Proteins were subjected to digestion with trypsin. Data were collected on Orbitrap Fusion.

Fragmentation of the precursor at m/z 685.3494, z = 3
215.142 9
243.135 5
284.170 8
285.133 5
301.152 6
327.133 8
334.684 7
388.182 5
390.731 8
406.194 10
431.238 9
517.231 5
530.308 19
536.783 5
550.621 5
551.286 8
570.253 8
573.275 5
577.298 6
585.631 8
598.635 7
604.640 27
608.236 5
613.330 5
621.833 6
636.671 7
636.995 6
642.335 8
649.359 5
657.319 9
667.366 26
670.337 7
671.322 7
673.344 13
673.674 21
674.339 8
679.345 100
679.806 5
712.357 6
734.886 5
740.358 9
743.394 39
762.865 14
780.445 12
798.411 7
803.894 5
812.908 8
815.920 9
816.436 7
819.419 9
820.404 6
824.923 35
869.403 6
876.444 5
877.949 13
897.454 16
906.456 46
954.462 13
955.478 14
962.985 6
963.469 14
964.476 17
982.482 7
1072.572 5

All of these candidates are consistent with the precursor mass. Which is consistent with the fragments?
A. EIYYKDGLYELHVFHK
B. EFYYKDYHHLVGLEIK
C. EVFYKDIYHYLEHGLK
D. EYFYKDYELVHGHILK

A, namely EIYYKDGLYELHVFHK.

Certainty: 99%
Ions assigned: 679.345 is y11(2+), 906.456 is y14(2+), 743.394 is y12(2+), 824.923 is y13(2+), 604.640 is y14(3+), 667.366 is y5, 530.308 is y4, 964.476 is b8-H2O, 897.454 is y14-H2O(2+), 762.865 is b12(2+), 954.462 is b15(2+), 780.445 is y6, 406.194 is b3, 215.142 is a2, 431.238 is y3, 815.920 is y13-H2O(2+), 642.335 is y15(3+), 327.133 is internal-YY, 570.253 is internal-YYKD, 284.170 is y2, 390.731 is y6(2+), 670.337 is y11-H2O(2+), 982.482 is b8, 621.833 is y10(2+), 962.985 is y15(2+), 869.403 is b7, 573.275 is b9(2+), 1072.572 is y8, 285.133 is internal-FH, 243.135 is b2, 536.783 is y8(2+), 734.886 is y12-NH3(2+), 613.330 is y10-NH3(2+), 803.894 is b13-NH3(2+), 388.182 is b3-H2O